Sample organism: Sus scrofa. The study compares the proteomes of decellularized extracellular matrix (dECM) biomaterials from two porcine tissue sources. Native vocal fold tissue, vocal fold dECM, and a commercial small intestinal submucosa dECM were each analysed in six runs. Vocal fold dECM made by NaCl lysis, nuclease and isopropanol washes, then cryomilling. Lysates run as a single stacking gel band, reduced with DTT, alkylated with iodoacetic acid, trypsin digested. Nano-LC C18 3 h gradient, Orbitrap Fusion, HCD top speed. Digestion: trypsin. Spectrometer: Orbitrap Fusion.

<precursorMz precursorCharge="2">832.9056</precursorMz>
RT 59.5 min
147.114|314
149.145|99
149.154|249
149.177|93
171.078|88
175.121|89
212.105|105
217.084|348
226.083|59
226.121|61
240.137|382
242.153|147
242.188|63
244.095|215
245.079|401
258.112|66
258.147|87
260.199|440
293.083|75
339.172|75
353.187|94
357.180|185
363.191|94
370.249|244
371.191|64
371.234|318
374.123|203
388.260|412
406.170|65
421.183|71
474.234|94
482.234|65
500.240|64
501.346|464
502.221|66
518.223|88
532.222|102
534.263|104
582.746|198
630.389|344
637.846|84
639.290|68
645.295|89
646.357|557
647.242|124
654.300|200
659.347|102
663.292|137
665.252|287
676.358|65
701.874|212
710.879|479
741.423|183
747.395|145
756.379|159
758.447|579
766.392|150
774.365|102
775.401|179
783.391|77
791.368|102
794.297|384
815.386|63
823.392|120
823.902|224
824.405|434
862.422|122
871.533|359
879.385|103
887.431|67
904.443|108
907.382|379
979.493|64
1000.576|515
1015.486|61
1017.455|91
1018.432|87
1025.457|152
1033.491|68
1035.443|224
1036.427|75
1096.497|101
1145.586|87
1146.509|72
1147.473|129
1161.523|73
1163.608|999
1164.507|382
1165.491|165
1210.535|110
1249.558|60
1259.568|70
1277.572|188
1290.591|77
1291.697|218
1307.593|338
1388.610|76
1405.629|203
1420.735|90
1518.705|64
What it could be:
- DEEKM[+31.9898]ELQEIQLK, probability 0.45
- DEEKM[+31.9898]EIQEIQLK, probability 0.45
The I/L forms fit the peaks equally well.
Observed mass: 1663.797 Da
Marked peaks (best match):
147.114	y1
260.199	y2
388.260	y3
501.346	y4
630.389	y5
758.447	y6
871.533	y7
1000.576	y8
1163.608	y9
1291.697	y10
646.357	y10(2+)
1420.735	y11
710.879	y11(2+)
775.401	y12(2+)
245.079	b2
374.123	b3
502.221	b4
665.252	b5
794.297	b6
907.382	b7
1035.443	b8
518.223	b8(2+)
582.746	b9(2+)
1277.572	b10
639.290	b10(2+)
1405.629	b11
1518.705	b12
242.188	y2-H2O
370.249	y3-H2O
371.234	y3-NH3
741.423	y6-NH3
637.846	y10-NH3(2+)
701.874	y11-H2O(2+)
766.392	y12-H2O(2+)
647.242	b5-H2O
1259.568	b10-H2O
1388.610	b11-NH3
217.084	a2
879.385	a7
823.902	precursor-H2O(2+)
824.405	precursor-NH3(2+)
240.137	internal-EK-H2O
242.153	internal-LQ
258.112	internal-QE
258.147	internal-EK
293.083	internal-M[+31.9898]E
406.170	internal-M[+31.9898]EL
500.240	internal-ELQE
534.263	internal-KM[+31.9898]EL